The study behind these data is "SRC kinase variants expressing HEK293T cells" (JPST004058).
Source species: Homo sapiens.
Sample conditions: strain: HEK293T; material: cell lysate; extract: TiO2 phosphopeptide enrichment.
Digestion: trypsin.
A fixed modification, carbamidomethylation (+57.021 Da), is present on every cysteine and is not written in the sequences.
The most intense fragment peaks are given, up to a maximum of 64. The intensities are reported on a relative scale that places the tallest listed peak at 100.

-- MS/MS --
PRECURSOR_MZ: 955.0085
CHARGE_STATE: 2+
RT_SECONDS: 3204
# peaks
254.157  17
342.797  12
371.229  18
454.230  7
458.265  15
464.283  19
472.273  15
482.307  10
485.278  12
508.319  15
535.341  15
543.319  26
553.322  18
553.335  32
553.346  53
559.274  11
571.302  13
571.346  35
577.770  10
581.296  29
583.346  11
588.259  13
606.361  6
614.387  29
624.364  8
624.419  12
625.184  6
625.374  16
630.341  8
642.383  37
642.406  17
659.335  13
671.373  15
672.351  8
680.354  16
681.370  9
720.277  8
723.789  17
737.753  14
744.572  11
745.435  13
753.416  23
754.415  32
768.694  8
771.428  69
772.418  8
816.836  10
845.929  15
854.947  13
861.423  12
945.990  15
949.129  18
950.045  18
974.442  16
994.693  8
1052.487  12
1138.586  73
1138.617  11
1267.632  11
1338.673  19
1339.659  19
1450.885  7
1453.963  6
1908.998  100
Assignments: 581.296 y5 | 680.354 y6 +V | 1138.586 y10 | 1267.632 y11 +E | 1338.673 y12 +A | 854.947 y16^2 | 371.229 b4 | 458.265 b5 +S | 571.346 b6 +L | 642.383 b7 +A | 771.428 b8 +E | 845.929 y16-H2O^2 | 553.335 b6-H2O | 624.364 b7-H2O | 753.416 b8-H2O | 614.387 a7 | 945.990 prec-H2O^2 | 1908.998 prec
Best hit: SLVASLAEPDFVVTDFAK
P(correct): 90%
PTMs: none
Elemental formula: C88H137N19O28
Bonds covered: 8 of 17
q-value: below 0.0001
Species: Homo sapiens